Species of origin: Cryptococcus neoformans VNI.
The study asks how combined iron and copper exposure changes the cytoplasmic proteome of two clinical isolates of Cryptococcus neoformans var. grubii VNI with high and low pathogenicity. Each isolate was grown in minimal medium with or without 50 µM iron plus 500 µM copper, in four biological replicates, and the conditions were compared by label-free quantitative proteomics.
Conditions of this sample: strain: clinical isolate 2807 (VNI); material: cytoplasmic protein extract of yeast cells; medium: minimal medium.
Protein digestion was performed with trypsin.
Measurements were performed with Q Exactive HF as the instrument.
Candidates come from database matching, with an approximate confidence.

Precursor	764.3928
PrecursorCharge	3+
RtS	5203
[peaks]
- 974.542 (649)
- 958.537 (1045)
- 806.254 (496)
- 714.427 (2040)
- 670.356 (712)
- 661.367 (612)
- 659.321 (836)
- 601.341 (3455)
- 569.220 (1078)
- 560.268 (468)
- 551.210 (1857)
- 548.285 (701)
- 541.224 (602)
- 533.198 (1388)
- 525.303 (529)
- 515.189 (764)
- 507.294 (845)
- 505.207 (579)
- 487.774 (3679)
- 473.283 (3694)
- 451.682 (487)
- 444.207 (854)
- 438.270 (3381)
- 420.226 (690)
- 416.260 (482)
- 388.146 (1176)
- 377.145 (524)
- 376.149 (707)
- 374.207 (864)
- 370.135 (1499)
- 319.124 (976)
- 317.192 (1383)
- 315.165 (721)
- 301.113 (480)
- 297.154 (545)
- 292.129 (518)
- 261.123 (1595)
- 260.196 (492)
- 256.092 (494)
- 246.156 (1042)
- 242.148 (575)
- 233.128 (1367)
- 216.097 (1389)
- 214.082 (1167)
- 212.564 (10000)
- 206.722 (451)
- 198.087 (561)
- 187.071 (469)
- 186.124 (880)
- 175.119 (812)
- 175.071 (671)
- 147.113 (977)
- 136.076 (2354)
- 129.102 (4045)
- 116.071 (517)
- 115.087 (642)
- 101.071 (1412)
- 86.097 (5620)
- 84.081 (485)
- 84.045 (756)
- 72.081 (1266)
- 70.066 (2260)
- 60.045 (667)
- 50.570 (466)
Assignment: EGKPLYGESQLDPYLQGVAAR
Assignment confidence: very high
Other candidates: none
Modified residues: none | Formula: C102H159N27O33 | Error: -1.2 ppm | Intensity explained: 47% | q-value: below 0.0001 | From protein: Uncharacterized protein (CNAG_03544, J9VVX0) | Position in protein: 111-131 | Taxon: Cryptococcus neoformans
Peak annotations: {"immonium S": 60.045, "immonium P": 70.066, "immonium V": 72.081, "immonium E-H2O": 84.045, "immonium K-NH3": 84.081, "immonium L/I": 86.097, "immonium Q": 101.071, "immonium Y": 136.076, "y1": 175.119, "b2": 187.071, "int. VAA": 242.148, "y2": 246.156, "b3-H2O": 297.154, "b3": 315.165, "y3": 317.192, "int. PLY": 374.207, "int. DPY": 376.149, "y4": 416.260, "int. SQLD": 444.207, "y5": 473.283, "y9(2+)": 487.774, "b5-H2O": 507.294, "b5": 525.303, "int. PLYGE": 560.268, "y6": 601.341, "b12(2+)": 659.321, "b6-H2O": 670.356, "y7": 714.427, "y9": 974.542}